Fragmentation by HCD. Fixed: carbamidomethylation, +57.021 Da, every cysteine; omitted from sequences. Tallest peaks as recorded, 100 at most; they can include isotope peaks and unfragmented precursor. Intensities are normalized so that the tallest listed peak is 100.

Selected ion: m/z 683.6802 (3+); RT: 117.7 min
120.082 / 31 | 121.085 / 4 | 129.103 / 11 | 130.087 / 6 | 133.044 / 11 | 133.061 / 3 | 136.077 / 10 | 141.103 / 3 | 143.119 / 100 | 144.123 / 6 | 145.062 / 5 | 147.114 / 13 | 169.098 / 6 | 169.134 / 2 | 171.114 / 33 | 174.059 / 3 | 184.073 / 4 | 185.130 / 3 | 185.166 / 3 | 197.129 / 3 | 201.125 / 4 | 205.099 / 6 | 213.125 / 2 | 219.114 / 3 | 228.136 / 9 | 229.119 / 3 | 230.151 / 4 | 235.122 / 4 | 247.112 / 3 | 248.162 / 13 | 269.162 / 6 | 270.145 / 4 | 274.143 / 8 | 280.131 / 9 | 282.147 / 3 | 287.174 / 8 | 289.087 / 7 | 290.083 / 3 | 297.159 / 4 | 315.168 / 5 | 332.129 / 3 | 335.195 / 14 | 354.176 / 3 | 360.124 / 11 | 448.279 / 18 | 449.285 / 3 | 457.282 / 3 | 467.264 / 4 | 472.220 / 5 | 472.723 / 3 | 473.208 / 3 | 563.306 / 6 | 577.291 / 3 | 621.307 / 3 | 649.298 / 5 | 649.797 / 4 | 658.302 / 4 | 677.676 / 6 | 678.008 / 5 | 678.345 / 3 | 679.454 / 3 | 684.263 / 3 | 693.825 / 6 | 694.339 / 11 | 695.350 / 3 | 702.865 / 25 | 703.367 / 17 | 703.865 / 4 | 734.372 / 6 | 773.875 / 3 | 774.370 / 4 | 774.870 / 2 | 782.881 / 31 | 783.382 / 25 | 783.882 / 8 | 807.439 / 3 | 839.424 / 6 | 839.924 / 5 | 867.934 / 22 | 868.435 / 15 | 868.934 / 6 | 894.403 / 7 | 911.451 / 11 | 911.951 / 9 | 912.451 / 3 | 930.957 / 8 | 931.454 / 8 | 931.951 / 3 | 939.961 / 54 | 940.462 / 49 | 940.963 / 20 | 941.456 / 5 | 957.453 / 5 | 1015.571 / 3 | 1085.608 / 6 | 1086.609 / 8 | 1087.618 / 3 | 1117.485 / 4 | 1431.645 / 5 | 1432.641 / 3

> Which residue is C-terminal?
Lysine (K)

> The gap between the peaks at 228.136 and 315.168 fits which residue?
Peak-to-peak difference 87.032; matches serine (S), residue mass 87.032.

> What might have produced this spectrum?
GLGSGICPNRETLMDLSTK [0.99]

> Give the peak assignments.
* 129.103 = y1-H2O
* 130.087 = y1-NH3
* 133.044 = immonium C(cam)
* 143.119 = a2
* 144.123 = a2 isotope
* 145.062 = internal-GS
* 147.114 = y1
* 171.114 = b2
* 201.125 = internal-LS
* 228.136 = b3
* 229.119 = internal-DL
* 230.151 = y2-H2O
* 248.162 = y2
* 287.174 = a4
* 297.159 = b4-H2O
* 315.168 = b4
* 335.195 = y3
* 354.176 = b5-H2O
* 448.279 = y4
* 449.285 = y4 isotope
* 467.264 = b6-H2O
* 563.306 = y5
* 677.676 = prec-H2O³⁺
* 678.008 = prec-H2O³⁺ isotope
* 678.345 = prec-H2O³⁺ 2nd isotope
* 702.865 = y12²⁺
* 703.367 = y12²⁺ isotope
* 703.865 = y12²⁺ 2nd isotope
* 773.875 = y13-H2O²⁺
* 774.370 = y13-NH3²⁺
* 774.870 = y13-NH3²⁺ isotope
* 782.881 = y13²⁺
* 783.382 = y13²⁺ isotope
* 783.882 = y13²⁺ 2nd isotope
* 807.439 = y7
* 839.424 = y14²⁺
* 839.924 = y14²⁺ isotope
* 867.934 = y15²⁺
* 868.435 = y15²⁺ isotope
* 868.934 = y15²⁺ 2nd isotope
* 911.451 = y16²⁺
* 911.951 = y16²⁺ isotope
* 912.451 = y16²⁺ 2nd isotope
* 930.957 = y17-H2O²⁺
* 931.454 = y17-H2O²⁺ isotope
* 931.951 = y17-H2O²⁺ 2nd isotope
* 939.961 = y17²⁺
* 940.462 = y17²⁺ isotope
* 940.963 = y17²⁺ 2nd isotope
* 941.456 = y17²⁺ 3rd isotope

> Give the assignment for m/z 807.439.
The ion y7 gives the peak at m/z 807.439; it corresponds to the last 7 residues (LMDLSTK), charge 1+.

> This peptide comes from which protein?
Carbamoyl-phosphate synthase [ammonia], mitochondrial (CPS1, P31327), residues 594 to 612.

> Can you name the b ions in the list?
b2, b3 and b4.

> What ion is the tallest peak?
The ion a2 gives the peak at m/z 143.119; it corresponds to the first 2 residues (GL), charge 1+, minus CO.